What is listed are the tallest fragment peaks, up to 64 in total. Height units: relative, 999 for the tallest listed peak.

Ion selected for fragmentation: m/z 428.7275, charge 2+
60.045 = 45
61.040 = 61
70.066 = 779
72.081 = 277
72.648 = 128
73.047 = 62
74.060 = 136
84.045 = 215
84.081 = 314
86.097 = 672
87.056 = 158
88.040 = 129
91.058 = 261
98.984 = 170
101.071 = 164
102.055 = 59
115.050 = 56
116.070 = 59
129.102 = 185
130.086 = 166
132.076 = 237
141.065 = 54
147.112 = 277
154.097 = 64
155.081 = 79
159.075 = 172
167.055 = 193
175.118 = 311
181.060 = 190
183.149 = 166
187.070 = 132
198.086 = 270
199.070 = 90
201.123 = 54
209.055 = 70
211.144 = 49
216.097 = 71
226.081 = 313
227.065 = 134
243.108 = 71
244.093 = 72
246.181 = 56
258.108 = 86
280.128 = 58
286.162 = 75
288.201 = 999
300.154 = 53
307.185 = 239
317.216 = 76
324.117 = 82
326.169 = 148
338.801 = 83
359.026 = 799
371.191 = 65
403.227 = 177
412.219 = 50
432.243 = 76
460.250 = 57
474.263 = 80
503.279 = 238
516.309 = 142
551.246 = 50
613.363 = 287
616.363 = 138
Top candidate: QDPLDIR, 0.99
Chemical formula: C36H61N11O13
Calculated mass: 855.4450 Da
Precursor mass error: -5.3 ppm
Intensity explained: 44%
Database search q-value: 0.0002
Protein match: histidine kinase (NITMOv2_0714, A0A0K2G890)
Organism: Nitrospira moscoviensis
Peak annotations: {"y2": 288.201, "imm(P)": 70.066, "imm(L/I)": 86.097, "b2-H2O": 226.081, "y1": 175.118, "y5": 613.363, "y5^2": 307.185, "imm(Q-NH3)": 84.045, "y3": 403.227, "a1": 101.071, "internal DPL": 326.169, "y4": 516.309, "b2-NH3": 227.065, "imm(D)": 88.040, "b3-NH3": 324.117, "b2": 244.093, "a2": 216.097, "b5-H2O": 551.246}

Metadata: This sample is of Nitrospira moscoviensis origin. The peptides result from digestion with trypsin. Run on Q Exactive.